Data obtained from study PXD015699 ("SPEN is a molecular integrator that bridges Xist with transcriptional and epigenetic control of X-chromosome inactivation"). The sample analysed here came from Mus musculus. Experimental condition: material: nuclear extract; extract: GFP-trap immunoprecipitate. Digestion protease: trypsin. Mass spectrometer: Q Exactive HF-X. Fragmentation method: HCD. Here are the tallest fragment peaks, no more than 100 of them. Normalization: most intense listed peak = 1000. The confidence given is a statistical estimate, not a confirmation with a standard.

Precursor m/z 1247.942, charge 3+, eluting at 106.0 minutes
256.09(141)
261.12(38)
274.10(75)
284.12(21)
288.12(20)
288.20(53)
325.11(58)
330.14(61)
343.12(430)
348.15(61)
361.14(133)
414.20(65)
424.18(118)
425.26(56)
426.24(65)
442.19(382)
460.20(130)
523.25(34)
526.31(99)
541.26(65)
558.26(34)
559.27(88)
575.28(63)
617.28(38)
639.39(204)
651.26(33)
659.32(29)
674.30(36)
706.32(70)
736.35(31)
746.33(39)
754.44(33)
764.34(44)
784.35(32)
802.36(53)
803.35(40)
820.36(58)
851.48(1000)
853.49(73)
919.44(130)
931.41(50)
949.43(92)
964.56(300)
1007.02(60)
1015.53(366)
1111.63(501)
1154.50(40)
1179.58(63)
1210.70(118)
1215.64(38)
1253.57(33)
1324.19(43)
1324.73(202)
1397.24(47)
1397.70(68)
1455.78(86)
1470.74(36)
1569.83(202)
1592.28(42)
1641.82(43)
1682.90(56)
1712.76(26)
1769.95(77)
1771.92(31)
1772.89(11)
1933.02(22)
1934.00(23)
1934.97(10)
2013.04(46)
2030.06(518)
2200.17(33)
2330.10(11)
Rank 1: DSASVVDQFFTDTEGIPYSINMNVFLPDITHLR (99%)
PTMs: none; Elemental formula: C168H253N41O54S; Matched intensity: 83%; Taxon: Mus musculus
Ion assignments: 256.09 b3-H2O, 261.12 internal PY, 274.10 b3, 288.12 internal TEG, 288.20 y2, 330.14 internal PYS-H2O, 343.12 b4-H2O, 348.15 internal PYS, 361.14 b4, 425.26 y3, 426.24 y7^2, 442.19 b5-H2O, 460.20 b5, 526.31 y4, 541.26 b6-H2O, 559.27 b6, 575.28 internal PYSIN, 639.39 y5, 674.30 b7, 706.32 internal PYSINM, 784.35 b8-H2O, 802.36 b8, 851.48 y7, 931.41 b9-H2O, 949.43 b9, 964.56 y8, 1007.02 y17-NH3^2, 1015.53 y17^2, 1111.63 y9, 1210.70 y10, 1215.64 y21^2, 1324.73 y11, 1455.78 y12, 1470.74 y25^2, 1569.83 y13, 1592.28 y27^2, 1641.82 y28^2, 1682.90 y14, 1712.76 b16, 1769.95 y15, 1933.02 y16, 2013.04 y17-NH3, 2030.06 y17, 2200.17 y19